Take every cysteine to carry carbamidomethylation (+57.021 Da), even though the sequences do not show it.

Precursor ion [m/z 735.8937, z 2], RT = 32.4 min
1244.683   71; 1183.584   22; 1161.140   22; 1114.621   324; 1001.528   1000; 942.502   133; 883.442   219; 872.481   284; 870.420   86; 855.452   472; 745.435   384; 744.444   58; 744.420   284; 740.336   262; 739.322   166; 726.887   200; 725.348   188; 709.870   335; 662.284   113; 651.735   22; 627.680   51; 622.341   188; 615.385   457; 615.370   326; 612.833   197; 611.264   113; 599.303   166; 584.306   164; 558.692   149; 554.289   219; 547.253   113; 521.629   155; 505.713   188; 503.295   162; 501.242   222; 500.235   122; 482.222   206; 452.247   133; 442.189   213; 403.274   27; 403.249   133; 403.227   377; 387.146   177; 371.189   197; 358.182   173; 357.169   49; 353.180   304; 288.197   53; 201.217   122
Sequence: VEQLEQEVVELR - high, 99%
Modified residues: none; Chemical formula: C63H107N17O23; Monoisotopic mass: 1469.7726 Da; Error: +0.2 ppm; Intensity explained: 37%; Bonds covered: 6 of 11; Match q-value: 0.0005; Order not fixed by the main ion series: V1-Q3, V8-E10, L11-R12
Annotated peaks: 615.385 -> y5 | 744.420 -> y6 | 872.481 -> y7 | 1001.528 -> y8 | 1114.621 -> y9 | 599.303 -> b5 | 1183.584 -> b10 | 855.452 -> y7-NH3 | 612.833 -> y10-H2O^2 | 452.247 -> b4-H2O | 726.887 -> parent-H2O^2 | 500.235 -> EQLE internal

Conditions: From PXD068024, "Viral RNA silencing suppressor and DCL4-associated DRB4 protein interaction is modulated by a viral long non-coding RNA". The specimen is from Nicotiana benthamiana. The study searches for host protein partners of the beet necrotic yellow vein virus silencing suppressor p14 in Nicotiana benthamiana leaves. Partners were captured by anti-Flag immunoprecipitation of transiently expressed Flag-p14 (against untagged p14) and by TurboID proximity labelling of TurboID-EYFP-p14 (against TurboID-EYFP), three biological replicates per construct, followed by LC-MS/MS. The sample: material: leaf; treatment: TurboID-EYFP-p14 (bait); extract: streptavidin enrichment of biotinylated proteins; dose: 200 µM biotin; time: 40 h post-infiltration plus 6 h biotin; method: timsTOF Pro 2, DDA. Proteolytic enzyme: trypsin.